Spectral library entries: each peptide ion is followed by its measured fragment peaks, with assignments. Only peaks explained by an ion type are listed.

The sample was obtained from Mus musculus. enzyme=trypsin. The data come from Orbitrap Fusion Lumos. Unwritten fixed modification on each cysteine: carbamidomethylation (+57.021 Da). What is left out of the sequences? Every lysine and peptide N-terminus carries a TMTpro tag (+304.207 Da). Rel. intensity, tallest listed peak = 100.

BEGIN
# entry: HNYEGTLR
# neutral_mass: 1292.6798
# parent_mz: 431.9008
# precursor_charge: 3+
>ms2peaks
110.071  100 [H immonium]
112.087  7 [R-NH3 immonium]
136.076  71 [Y immonium]
158.092  21 [y1-NH3]
175.119  75 [y1]
187.144  11 [int(TL-CO)]
215.139  5 [int(TL)]
221.640  72 [b1++]
270.108  6 [int(EGT-H2O)]
271.176  19 [y2-NH3]
278.661  34 [b2++]
288.119  8 [int(EGT)]
288.203  11 [y2]
293.113  7 [int(YE)]
305.214  73 [whole tag]
389.250  7 [y3]
414.278  42 [a1]
428.261  5 [y4-H2O]
429.245  13 [y4-NH3]
442.273  92 [b1]
446.271  65 [y4]
528.321  5 [a2]
556.315  15 [b2]
557.303  29 [y5-H2O]
575.314  46 [y5]
738.376  21 [y6]
835.390  8 [y7-NH3]
852.418  23 [y7]
END
Match probability: 99%

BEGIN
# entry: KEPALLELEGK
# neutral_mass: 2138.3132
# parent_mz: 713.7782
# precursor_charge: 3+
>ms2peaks
169.097  6 [int(PA)]
215.139  10 [int(LE-CO)]
243.134  6 [int(LE)]
282.181  7 [int(PAL)]
305.214  27 [whole tag]
369.262  10 [b1++]
451.320  22 [y1]
482.310  8 [b3++]
508.341  61 [y2]
524.308  9 [int(PALLE)]
619.372  10 [y3-H2O]
637.385  45 [y3]
737.516  16 [b1]
750.467  33 [y4]
861.500  11 [y5-H2O]
866.559  46 [b2]
879.516  29 [y5]
1006.654  42 [a4]
1034.648  100 [b4]
1119.737  29 [a5]
1147.732  75 [b5]
1260.817  42 [b6]
1273.768  23 [y9]
1389.858  55 [b7]
1402.813  6 [y10]
END
Match probability: 99%

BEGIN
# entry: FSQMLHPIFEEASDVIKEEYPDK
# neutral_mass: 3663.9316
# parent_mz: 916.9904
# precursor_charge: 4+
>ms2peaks
110.071  52 [H immonium]
120.080  9 [F immonium]
136.075  7 [Y immonium]
183.149  22 [int(PI-CO)]
211.144  13 [int(PI)]
213.087  6 [int(PD)]
235.118  9 [int(HP)]
277.118  8 [int(FE)]
305.214  31 [whole tag]
424.288  7 [a1]
451.320  79 [y1]
452.283  17 [b1]
487.255  8 [int(PIFE)]
539.315  11 [b2]
616.298  7 [int(PIFEE)]
639.377  9 [a3]
663.399  49 [y3]
667.373  67 [b3]
770.418  14 [a4]
798.413  98 [b4]
826.462  21 [y4]
883.503  12 [a5]
911.496  100 [b5]
955.505  8 [y5]
1020.563  15 [a6]
1048.556  47 [b6]
1066.536  6 [y6-H2O]
1084.546  10 [y6]
1230.698  10 [a8]
1258.692  7 [b8]
1663.843  7 [b11]
1936.943  13 [b14]
END
Match probability: 99%